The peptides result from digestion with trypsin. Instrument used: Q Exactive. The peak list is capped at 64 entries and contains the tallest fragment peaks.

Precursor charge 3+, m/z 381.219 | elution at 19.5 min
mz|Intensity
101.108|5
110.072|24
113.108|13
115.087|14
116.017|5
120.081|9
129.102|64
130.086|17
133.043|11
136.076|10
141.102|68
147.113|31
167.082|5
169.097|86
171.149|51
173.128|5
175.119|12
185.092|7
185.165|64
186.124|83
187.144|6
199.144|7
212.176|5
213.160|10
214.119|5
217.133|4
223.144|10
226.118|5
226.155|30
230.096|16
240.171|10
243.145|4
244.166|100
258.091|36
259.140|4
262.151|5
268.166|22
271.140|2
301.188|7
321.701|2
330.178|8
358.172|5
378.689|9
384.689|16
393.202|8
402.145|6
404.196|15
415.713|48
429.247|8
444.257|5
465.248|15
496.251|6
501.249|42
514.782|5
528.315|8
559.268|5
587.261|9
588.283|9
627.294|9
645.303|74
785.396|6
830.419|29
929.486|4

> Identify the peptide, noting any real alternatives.
IVVK(cam)GSPC(cam)PK
Chance of being right: 90%

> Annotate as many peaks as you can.
ion	m/z
imm. K	101.108
y1-H2O	129.102
y1-NH3	130.086
imm. C(cam)	133.043
y1	147.113
a2	185.165
b2	213.160
y2-H2O	226.155
b4-H2O 2+	240.171
y2	244.166
internal-K(cam)GS	330.178
internal-GSPC(cam)	402.145
y3	404.196
y7 2+	415.713
internal-VK(cam)GS	429.247
y8 2+	465.248
y4	501.249
y9 2+	514.782
y5	588.283
y6-H2O	627.294
y6	645.303
y7	830.419
y8	929.486